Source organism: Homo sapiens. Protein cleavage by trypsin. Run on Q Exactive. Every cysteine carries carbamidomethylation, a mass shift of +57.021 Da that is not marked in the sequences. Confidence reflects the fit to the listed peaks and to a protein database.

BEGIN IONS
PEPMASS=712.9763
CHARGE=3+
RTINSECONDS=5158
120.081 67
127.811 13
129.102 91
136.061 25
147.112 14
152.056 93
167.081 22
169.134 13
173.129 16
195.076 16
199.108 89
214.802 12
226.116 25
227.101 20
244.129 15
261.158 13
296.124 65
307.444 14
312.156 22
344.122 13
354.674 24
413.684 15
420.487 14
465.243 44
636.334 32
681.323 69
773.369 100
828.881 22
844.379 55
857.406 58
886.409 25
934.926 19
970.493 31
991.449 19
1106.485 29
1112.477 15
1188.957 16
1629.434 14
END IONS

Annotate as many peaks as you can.
120.08 -> imm. F | 129.10 -> y1-H2O+ | 147.11 -> y1+ | 199.11 -> b2+ | 227.10 -> int(PE) | 244.13 -> y2-NH3+ | 261.16 -> y2+ | 312.16 -> int(PVD) | 413.68 -> y7-H2O++ | 465.24 -> y4+ | 681.32 -> y6+ | 773.37 -> y13++ | 828.88 -> y14-H2O++ | 844.38 -> y7+ | 886.41 -> y15++ | 991.45 -> y8+ | 1106.49 -> y9+

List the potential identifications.
  TPS(+79.97)PEPVDKDFYSEFGNK, fairly confident, 95%

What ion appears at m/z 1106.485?
The ion y9+ accounts for m/z 1106.485: the last 9 residues (DFYSEFGNK), charge 1+.

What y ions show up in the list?
y1, y2, y4, y6, y7, y8, y9, y13 and y15.